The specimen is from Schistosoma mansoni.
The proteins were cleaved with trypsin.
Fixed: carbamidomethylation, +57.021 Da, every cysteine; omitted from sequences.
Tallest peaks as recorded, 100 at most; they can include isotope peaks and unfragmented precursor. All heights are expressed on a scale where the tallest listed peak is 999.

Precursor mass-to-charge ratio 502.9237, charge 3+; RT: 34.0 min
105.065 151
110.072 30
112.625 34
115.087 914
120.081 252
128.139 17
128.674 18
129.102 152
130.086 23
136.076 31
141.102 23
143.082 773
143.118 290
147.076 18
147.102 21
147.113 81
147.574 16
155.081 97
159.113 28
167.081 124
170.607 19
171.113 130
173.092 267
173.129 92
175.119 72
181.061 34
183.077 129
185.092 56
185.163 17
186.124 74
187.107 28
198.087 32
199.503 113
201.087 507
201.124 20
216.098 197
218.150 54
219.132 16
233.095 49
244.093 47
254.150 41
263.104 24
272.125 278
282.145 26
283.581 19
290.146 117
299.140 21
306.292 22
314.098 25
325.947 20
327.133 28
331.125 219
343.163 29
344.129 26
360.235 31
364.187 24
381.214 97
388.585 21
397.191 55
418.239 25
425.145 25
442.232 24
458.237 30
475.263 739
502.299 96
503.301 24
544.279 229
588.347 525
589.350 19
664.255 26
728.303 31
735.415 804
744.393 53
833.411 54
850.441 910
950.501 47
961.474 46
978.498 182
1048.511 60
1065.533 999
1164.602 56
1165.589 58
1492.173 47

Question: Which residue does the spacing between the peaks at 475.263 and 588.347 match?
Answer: Delta = 113.084; match: leucine or isoleucine (L/I) (residue mass 113.084).

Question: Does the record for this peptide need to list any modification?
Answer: No, nothing to report.

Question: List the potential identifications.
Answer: AAEAVSQDFIGKRD
Probability: 99%

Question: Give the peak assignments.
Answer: 290.15 y2 | 418.24 y3 | 475.26 y4 | 588.35 y5 | 735.42 y6 | 850.44 y7 | 978.50 y8 | 1065.53 y9 | 1164.60 y10 | 143.08 b2 | 272.13 b3 | 343.16 b4 | 442.23 b5 | 458.24 y4-NH3 | 833.41 y7-NH3 | 961.47 y8-NH3 | 1048.51 y9-NH3 | 115.09 a2 | 143.12 internal-AV-CO | 159.11 internal-VS-CO | 171.11 internal-AV | 173.09 internal-AE-CO | 183.08 internal-AE-H2O | 186.12 internal-GK | 187.11 internal-VS | 198.09 internal-SQ-H2O | 201.09 internal-AE | 216.10 internal-SQ | 244.09 internal-QD | 263.10 internal-DF | 331.13 internal-SQD | 120.08 Imm-F | 589.35 y5 isotope